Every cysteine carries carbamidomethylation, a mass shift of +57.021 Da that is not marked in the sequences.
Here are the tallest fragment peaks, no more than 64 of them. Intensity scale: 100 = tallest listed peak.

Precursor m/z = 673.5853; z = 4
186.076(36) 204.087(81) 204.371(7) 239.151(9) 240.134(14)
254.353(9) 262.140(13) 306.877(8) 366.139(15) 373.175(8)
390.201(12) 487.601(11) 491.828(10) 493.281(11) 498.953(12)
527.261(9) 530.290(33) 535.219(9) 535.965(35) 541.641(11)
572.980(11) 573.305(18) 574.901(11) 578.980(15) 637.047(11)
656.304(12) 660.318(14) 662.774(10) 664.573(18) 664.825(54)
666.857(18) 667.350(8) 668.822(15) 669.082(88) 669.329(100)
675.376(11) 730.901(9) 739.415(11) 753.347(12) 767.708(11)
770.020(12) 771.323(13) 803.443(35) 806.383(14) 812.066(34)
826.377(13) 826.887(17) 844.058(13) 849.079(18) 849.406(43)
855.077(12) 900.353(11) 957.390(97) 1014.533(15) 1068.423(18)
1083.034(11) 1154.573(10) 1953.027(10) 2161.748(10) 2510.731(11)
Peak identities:
m/z 262.140: y2
m/z 390.201: y3
m/z 527.261: y4
m/z 656.304: y5
m/z 771.323: y6
m/z 900.353: y7
m/z 957.390: y8
m/z 574.901: y14(3+)
m/z 812.066: y20(3+)
m/z 675.376: b11(2+)
m/z 739.415: b12(2+)
m/z 493.281: b12(3+)
m/z 803.443: b13(2+)
m/z 535.965: b13(3+)
m/z 767.708: b19(3+)
m/z 373.175: y3-17
m/z 1068.423: y9-17
m/z 662.774: y11-17(2+)
m/z 239.151: b2-18
m/z 240.134: b2-17
m/z 666.857: b11-17(2+)
m/z 730.901: b12-17(2+)
m/z 668.822: prec-18(4+)
m/z 669.082: prec-17(4+)
m/z 669.329: prec-17(4+) iso1
Leading candidate: KQKVEKVKHEDQQQGEDEHQDK with an M+1 precursor (0.90)
Formula: C111H180N36O42
Theoretical neutral mass: 2689.3056 Da
Backbone bonds with an ion: 12 of 21

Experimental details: Organism: Homo sapiens. Breast milk peptide extracts analysed by HPLC-high resolution MS/MS on a Q Exactive instrument; peptides matched to bovine milk proteins. Experimental condition: material: breast milk. Fragmentation = HCD.